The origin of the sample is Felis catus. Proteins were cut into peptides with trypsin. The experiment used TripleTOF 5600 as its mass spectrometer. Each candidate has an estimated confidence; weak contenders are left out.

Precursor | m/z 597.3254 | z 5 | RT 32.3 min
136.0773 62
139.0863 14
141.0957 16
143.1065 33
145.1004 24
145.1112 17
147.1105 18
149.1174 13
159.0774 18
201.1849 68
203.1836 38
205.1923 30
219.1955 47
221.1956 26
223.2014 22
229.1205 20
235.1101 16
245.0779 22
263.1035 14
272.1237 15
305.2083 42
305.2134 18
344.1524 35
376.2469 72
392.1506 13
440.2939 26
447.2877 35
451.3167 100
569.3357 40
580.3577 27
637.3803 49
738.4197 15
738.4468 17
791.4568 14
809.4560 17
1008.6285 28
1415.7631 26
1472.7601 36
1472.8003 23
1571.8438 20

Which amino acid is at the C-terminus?
K, that is, lysine.

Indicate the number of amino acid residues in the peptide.
Its length is 19 residues.

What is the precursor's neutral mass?
Neutral mass = 5 × (m/z − 1.00728) = 2981.591 Da.

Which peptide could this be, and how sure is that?
[iTRAQ8plex]-AAK[iTRAQ8plex]EEYNGVVEDFLATGEK[iTRAQ8plex]
P(correct): 0.99

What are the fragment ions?
y1	451.32
b1	376.25
imm Y	136.08
y3	637.38
intact tag	305.21
b5++	569.34
b2	447.29
b4	1008.63
y2	580.36
b3++	440.29
y5	809.46
y4	738.42
internal DF	263.10
y5-H2O	791.46

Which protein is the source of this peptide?
Peptidase M1 leukotriene A4 hydrolase/aminopeptidase C-terminal domain-containing protein (RNPEP, A0ABI7YND1), residues 258 to 276.

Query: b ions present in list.
b1, b2, b3, b4 and b5.